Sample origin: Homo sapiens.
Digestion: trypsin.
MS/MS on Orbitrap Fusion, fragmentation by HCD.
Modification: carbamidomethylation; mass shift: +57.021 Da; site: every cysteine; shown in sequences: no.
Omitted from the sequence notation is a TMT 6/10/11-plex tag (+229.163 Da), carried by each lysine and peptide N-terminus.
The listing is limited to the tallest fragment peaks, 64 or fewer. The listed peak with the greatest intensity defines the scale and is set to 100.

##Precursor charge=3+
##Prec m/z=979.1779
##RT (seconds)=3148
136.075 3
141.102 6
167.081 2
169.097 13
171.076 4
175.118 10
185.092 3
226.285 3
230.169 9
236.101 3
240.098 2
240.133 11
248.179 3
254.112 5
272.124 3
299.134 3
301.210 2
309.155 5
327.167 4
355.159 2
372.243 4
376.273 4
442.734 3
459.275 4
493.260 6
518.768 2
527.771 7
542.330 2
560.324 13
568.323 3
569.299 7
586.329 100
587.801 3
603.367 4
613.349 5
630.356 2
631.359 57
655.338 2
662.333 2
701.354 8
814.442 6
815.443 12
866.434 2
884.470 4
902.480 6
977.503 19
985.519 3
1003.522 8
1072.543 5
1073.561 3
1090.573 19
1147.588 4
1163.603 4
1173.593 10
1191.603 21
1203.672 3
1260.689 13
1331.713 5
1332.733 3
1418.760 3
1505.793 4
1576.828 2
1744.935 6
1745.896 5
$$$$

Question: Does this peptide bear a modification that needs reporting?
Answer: No, none to report.

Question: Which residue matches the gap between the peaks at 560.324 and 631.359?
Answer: Between the peaks lies a gap of 71.035, matching alanine (A), for which the residue mass is 71.037.

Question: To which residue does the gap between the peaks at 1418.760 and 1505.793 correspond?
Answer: With a residue mass of 87.032, serine (S) matches the gap of 87.033.

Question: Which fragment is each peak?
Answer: 136.075 = imm(Y), 141.102 = internal AP-CO, 167.081 = internal PS-H2O, 169.097 = internal AP, 175.118 = y1, 185.092 = internal PS, 230.169 = cleaved tag, 240.133 = internal PAA, 254.112 = internal PSS-H2O, 272.124 = internal PSS, 299.134 = internal PSN, 301.210 = b1, 327.167 = internal PAAS, 372.243 = b2, 459.275 = b3, 560.324 = b4, 568.323 = y5-H2O, 569.299 = y5-NH3, 586.329 = y5, 603.367 = a5, 613.349 = b5-H2O, 631.359 = b5, 701.354 = y6, 814.442 = y7, 815.443 = b7, 884.470 = b8-H2O, 902.480 = b8, 977.503 = y8, 985.519 = b9-H2O, 1003.522 = b9, 1072.543 = b10-H2O, 1073.561 = y9-NH3, 1163.603 = a11, 1173.593 = b11-H2O, 1191.603 = b11, 1203.672 = y10, 1260.689 = y11, 1418.760 = y13, 1505.793 = y14, 1576.828 = y15

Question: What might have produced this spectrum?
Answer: AASTAPSSTSTPAASSAGLIYIDPSNLR [99%]

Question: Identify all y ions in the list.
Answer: y1, y5, y6, y7, y8, y10, y11, y13, y14 and y15.